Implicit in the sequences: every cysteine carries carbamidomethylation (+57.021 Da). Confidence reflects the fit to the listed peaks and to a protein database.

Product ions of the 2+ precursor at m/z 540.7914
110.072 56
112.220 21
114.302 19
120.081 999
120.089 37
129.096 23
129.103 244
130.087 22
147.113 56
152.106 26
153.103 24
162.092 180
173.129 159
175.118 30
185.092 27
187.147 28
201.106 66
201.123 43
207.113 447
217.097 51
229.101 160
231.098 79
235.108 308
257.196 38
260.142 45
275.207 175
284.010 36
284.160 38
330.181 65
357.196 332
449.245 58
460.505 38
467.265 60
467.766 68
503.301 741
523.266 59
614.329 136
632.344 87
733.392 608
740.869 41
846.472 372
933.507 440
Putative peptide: FSLTEPMKK
Match confidence: 99%
Theoretical neutral mass: 1079.5685 Da; Intensity explained: 87%; Bond coverage: 7 of 8; Residues whose order the peaks leave open: P6-M7
What each peak is: 120.081 imm F, 129.103 y1-H2O, 130.087 y1-NH3, 147.113 y1, 173.129 int SL-CO, 201.106 int PM-CO, 201.123 int SL, 207.113 a2, 217.097 b2-H2O, 229.101 int PM, 231.098 int TE, 235.108 b2, 257.196 y2-H2O, 260.142 int MK, 275.207 y2, 330.181 b3-H2O, 357.196 int PMK, 503.301 y4, 614.329 y5-H2O, 632.344 y5, 733.392 y6, 846.472 y7, 933.507 y8

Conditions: The sample analysed here came from Homo sapiens. Fragmentation was carried out by HCD.